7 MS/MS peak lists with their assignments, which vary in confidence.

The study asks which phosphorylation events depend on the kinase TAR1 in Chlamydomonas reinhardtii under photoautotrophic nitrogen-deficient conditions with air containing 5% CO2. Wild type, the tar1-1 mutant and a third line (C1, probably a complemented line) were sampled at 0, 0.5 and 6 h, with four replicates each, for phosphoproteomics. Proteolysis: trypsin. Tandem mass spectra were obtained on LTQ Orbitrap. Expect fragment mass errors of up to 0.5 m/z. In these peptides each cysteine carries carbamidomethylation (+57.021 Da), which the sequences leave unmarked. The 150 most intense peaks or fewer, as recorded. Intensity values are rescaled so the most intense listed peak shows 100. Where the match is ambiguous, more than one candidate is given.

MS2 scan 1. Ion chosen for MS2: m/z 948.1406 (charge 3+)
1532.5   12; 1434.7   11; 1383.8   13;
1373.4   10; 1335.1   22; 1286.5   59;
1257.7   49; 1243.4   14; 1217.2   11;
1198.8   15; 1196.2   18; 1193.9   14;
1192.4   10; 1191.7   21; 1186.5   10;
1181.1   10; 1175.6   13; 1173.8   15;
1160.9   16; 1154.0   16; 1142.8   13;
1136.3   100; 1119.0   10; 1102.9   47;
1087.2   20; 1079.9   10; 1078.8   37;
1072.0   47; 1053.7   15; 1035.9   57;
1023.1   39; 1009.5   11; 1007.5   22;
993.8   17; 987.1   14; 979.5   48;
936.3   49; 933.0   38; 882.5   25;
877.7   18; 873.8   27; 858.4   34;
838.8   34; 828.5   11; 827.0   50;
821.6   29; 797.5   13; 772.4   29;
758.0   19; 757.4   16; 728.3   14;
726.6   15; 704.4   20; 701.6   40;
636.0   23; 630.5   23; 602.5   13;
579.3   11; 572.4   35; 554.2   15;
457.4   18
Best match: AGLPGGGIGGNGVALPTAAS[+79.9663]TSALAEPAAGTR - very weak, 35% or AGLPGGGIGGNGVALPT[+79.9663]AASTSALAEPAAGTR - very weak, 25% or AGLPGGGIGGNGVALPTAASTS[+79.9663]ALAEPAAGTR - very weak, 15% or AGLPGGGIGGNGVALPTAAST[+79.9663]SALAEPAAGTR - very weak, 10%
The site of the modification is ambiguous.
Ions assigned, taking the likeliest candidate: 572.4 y6, 636.0 b16-18^2+, 701.6 y7, 772.4 y8, 979.5 b23^2+, 987.1 b24-98^2+, 1007.5 b13, 1035.9 b24^2+, 1053.7 y22^2+, 1072.0 b25^2+, 1078.8 b14, 1079.9 b14 isotope, 1087.2 b26-98^2+, 1136.3 b26^2+, 1173.8 b15-18, 1175.6 b27-18^2+ or y27-98^2+, 1191.7 b15, 1335.1 b31^2+

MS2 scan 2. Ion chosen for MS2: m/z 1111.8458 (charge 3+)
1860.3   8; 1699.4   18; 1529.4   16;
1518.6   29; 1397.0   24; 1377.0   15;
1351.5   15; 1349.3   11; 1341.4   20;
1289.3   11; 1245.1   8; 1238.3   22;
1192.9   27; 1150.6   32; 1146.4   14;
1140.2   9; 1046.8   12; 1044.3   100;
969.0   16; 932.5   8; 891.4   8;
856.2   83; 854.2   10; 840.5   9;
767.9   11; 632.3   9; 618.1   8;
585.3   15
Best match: unidentified

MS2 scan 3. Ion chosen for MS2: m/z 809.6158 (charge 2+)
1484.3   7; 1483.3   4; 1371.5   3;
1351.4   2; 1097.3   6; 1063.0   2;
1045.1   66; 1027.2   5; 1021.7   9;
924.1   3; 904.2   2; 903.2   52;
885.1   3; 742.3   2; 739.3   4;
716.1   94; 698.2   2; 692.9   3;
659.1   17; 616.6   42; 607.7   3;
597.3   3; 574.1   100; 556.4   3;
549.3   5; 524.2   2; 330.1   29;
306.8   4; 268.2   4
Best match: not identified

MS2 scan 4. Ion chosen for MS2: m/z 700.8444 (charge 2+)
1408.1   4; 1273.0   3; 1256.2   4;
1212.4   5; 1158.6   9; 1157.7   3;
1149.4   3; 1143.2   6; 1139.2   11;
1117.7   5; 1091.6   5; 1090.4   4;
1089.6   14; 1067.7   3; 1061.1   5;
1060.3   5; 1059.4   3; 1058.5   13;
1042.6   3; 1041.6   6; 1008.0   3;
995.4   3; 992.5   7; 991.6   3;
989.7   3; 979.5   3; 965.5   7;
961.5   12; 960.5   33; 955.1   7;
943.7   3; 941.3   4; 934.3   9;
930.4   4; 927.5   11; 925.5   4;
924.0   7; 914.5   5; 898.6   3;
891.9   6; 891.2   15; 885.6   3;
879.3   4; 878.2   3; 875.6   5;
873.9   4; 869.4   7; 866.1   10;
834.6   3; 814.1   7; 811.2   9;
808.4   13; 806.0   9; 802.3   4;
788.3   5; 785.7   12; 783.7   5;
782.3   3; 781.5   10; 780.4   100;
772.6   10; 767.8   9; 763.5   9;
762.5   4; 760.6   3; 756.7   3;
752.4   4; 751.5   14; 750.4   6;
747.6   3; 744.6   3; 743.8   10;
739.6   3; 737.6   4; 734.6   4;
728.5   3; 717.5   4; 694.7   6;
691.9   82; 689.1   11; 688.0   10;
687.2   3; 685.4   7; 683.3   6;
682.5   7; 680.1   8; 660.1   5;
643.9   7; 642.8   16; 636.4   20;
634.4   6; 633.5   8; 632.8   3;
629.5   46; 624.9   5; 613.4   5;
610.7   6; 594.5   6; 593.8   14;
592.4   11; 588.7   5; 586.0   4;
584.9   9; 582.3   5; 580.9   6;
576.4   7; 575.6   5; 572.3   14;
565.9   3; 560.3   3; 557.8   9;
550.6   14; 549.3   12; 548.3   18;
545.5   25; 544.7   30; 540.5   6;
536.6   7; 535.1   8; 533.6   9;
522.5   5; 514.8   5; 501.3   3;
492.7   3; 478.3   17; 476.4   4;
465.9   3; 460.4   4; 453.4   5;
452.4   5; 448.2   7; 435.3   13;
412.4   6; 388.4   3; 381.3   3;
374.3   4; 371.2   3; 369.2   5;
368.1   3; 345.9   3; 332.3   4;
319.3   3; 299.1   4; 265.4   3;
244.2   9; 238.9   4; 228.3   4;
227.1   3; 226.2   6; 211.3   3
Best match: GPGPMGRNGMGRGR isolated at M+1 - moderate, 80%
Ions assigned: 478.3 b10^2+, 576.4 y5, 584.9 b12^2+, 633.5 y6, 636.4 b7-17, 750.4 b8-17, 960.5 y9, 961.5 y9 isotope, 995.4 b11-17, 1091.6 y10

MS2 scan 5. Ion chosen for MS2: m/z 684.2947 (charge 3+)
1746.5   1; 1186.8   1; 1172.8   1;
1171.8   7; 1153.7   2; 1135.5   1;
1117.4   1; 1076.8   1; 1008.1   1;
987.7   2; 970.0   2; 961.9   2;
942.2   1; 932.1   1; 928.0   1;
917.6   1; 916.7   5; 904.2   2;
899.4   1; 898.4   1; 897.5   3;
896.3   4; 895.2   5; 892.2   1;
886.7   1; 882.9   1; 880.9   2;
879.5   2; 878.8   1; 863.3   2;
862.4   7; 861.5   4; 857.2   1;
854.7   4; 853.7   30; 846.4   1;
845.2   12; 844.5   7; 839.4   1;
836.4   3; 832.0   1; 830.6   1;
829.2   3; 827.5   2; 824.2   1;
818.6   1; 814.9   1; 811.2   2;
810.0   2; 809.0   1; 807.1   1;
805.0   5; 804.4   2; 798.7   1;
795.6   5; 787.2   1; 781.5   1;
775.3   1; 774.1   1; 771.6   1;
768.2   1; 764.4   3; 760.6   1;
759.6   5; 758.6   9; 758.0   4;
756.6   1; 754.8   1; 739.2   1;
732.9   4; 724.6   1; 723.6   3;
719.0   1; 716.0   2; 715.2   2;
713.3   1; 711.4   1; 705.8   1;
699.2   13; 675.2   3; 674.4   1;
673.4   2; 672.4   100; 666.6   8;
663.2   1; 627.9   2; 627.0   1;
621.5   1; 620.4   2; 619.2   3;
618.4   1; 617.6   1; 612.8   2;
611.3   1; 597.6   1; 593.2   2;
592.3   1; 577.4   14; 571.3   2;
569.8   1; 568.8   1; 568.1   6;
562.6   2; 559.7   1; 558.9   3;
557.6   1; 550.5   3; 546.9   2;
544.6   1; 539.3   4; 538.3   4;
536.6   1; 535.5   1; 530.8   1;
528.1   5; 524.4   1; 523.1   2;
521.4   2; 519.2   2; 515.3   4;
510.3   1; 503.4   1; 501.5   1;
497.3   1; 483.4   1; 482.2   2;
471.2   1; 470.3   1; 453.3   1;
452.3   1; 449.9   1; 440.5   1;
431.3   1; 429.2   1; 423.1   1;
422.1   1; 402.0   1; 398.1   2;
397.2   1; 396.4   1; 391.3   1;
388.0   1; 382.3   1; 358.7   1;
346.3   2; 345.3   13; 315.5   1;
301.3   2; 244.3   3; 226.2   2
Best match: no reliable match

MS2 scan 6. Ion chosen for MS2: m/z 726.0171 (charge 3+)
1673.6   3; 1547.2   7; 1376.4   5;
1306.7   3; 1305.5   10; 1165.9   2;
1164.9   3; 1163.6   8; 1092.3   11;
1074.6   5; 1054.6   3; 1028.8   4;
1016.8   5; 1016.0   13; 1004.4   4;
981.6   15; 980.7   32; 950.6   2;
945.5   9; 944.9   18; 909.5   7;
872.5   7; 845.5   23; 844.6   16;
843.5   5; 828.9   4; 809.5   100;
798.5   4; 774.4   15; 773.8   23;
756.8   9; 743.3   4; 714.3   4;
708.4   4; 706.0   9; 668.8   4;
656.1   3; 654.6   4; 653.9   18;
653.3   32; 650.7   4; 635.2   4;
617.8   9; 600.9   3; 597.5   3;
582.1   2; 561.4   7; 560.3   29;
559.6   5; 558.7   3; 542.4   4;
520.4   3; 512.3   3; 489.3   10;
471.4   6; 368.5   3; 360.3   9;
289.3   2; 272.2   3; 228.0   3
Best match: no peptide assigned

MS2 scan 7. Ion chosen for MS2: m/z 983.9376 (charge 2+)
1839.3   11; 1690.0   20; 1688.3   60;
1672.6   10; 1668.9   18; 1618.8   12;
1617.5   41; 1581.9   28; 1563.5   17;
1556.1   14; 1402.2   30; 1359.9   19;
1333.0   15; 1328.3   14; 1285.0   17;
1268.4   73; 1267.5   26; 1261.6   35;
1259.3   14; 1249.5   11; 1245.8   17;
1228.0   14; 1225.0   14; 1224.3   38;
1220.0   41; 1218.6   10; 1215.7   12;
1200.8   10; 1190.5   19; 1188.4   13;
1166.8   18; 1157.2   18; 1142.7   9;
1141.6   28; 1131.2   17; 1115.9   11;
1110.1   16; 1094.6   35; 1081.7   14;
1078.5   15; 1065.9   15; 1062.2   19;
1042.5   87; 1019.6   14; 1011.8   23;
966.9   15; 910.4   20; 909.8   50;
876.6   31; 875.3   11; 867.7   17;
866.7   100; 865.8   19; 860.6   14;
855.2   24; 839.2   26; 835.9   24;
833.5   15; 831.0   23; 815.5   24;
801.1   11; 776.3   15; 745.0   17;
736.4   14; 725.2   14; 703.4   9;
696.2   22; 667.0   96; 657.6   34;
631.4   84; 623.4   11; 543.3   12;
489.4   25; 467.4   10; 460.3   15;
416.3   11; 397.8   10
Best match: ADPNLPPAELLHS[+79.9663]S[+79.9663]FAK - very weak, 25% or RAS[+79.9663]TSYGTSAQGSGDTALR isolated at M+1 - very weak, 5%
The fragments do not clearly separate these candidates.
Ions assigned, taking the likeliest candidate: 631.4 y11-98^2+, 776.3 b8, 1062.2 y8, 1261.6 y11-98, 1268.4 b12